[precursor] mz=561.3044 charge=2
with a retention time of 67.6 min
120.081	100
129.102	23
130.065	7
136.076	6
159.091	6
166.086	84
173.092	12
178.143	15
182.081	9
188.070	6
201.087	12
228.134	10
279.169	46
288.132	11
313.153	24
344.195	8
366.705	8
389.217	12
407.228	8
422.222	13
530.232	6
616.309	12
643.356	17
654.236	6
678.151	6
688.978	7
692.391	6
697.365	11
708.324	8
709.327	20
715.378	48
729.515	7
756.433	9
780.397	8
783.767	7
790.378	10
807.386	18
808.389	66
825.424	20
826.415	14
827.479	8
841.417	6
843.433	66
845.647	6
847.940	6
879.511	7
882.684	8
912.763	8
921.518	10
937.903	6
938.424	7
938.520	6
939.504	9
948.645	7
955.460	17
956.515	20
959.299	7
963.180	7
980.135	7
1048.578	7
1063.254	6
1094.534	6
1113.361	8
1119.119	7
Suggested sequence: AEKTWVQLF
Posterior probability: 99%
Lower-ranked matches: none close
PTMs: none
Precursor mass error: +2.3 ppm
Share of listed intensity explained: 53%
Backbone bonds with an ion: 5 of 8
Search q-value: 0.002
Protein's organism: Homo sapiens
Annotation:
120.081	100 imm F
129.102	23 unknown
130.065	7 unknown
136.076	6 unknown
159.091	6 imm W
166.086	84 y1
173.092	12 a2
178.143	15 unknown
182.081	9 unknown
188.070	6 unknown
201.087	12 b2
228.134	10 VQ internal
279.169	46 y2
288.132	11 TW internal
313.153	24 unknown
344.195	8 unknown
366.705	8 unknown
389.217	12 y3-H2O
407.228	8 y3
422.222	13 b7^2+
530.232	6 unknown
616.309	12 b5
643.356	17 unknown
654.236	6 unknown
678.151	6 unknown
688.978	7 unknown
692.391	6 unknown
697.365	11 b6-H2O
708.324	8 unknown
709.327	20 unknown
715.378	48 b6
729.515	7 unknown
756.433	9 unknown
780.397	8 unknown
783.767	7 unknown
790.378	10 unknown
807.386	18 unknown
808.389	66 unknown
825.424	20 b7-H2O
826.415	14 b7-NH3
827.479	8 unknown
841.417	6 unknown
843.433	66 b7
845.647	6 unknown
847.940	6 unknown
879.511	7 unknown
882.684	8 unknown
912.763	8 unknown
921.518	10 y7
937.903	6 unknown
938.424	7 unknown
938.520	6 unknown
939.504	9 unknown
948.645	7 unknown
955.460	17 unknown
956.515	20 b8
959.299	7 unknown
963.180	7 unknown
980.135	7 unknown
1048.578	7 unknown
1063.254	6 unknown
1094.534	6 unknown
1113.361	8 unknown
1119.119	7 unknown

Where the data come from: Sample from Homo sapiens. Sample details: strain: C8166; material: T cell line cells; treatment: HIV-1 IIIB infection; extract: HLA class I-bound peptides (W6/32 immunoprecipitation). Data were acquired on peptides that had not been treated with a protease. MS/MS acquired on Orbitrap Fusion Lumos.